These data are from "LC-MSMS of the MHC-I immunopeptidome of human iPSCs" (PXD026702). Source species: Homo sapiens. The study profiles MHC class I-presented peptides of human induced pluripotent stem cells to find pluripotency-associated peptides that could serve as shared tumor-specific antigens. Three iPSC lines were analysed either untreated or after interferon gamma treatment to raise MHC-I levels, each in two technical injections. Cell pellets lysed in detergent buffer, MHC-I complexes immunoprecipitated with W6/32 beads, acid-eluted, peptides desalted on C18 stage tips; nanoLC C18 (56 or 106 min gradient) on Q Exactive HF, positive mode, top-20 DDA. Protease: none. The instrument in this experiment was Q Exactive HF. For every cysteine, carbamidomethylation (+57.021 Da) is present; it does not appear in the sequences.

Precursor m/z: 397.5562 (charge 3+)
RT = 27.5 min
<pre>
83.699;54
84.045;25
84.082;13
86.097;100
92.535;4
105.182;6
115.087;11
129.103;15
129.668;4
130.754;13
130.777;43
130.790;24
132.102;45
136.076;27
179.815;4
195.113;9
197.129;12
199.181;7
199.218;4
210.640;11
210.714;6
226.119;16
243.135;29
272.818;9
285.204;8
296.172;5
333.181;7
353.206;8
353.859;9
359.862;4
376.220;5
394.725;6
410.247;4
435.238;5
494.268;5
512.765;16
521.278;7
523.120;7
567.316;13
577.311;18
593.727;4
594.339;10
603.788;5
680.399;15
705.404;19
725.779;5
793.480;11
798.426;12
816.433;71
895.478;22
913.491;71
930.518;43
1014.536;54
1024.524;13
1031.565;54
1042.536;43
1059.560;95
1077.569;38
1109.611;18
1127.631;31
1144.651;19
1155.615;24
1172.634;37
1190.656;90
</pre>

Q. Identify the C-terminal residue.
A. That is leucine or isoleucine (L/I).

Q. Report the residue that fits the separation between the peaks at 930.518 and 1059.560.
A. With a residue mass of 129.043, glutamate (E) matches the gap of 129.042.

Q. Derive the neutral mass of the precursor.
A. 1189.647 Da, from (m/z − 1.00728) × 3.

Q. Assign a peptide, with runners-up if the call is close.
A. RKYEKPQEL
Certainty: very strong, 99%
Runners-up: nothing close

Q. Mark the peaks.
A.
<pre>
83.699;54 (none)
84.045;25 (imm(E-18))
84.082;13 (imm(K-17))
86.097;100 (imm(L/I))
92.535;4 (none)
105.182;6 (none)
115.087;11 (none)
129.103;15 (none)
129.668;4 (none)
130.754;13 (none)
130.777;43 (none)
130.790;24 (none)
132.102;45 (y1)
136.076;27 (imm(Y))
179.815;4 (none)
195.113;9 (none)
197.129;12 (none)
199.181;7 (none)
199.218;4 (none)
210.640;11 (none)
210.714;6 (none)
226.119;16 (none)
243.135;29 (y2-18)
272.818;9 (none)
285.204;8 (b2)
296.172;5 (none)
333.181;7 (none)
353.206;8 (b5^2)
353.859;9 (none)
359.862;4 (none)
376.220;5 (none)
394.725;6 (none)
410.247;4 (none)
435.238;5 (none)
494.268;5 (none)
512.765;16 (none)
521.278;7 (b8-18^2)
523.120;7 (none)
567.316;13 (none)
577.311;18 (b4)
593.727;4 (none)
594.339;10 (none)
603.788;5 (none)
680.399;15 (none)
705.404;19 (b5)
725.779;5 (none)
793.480;11 (none)
798.426;12 (none)
816.433;71 (none)
895.478;22 (none)
913.491;71 (b7-17)
930.518;43 (b7)
1014.536;54 (none)
1024.524;13 (none)
1031.565;54 (a8)
1042.536;43 (b8-17)
1059.560;95 (b8)
1077.569;38 (none)
1109.611;18 (none)
1127.631;31 (none)
1144.651;19 (none)
1155.615;24 (none)
1172.634;37 (none)
1190.656;90 (p)
</pre>

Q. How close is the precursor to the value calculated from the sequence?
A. By calculation the m/z is 397.5558, which means an error of +1.0 ppm.

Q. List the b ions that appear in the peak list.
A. b2, b4, b5, b7 and b8.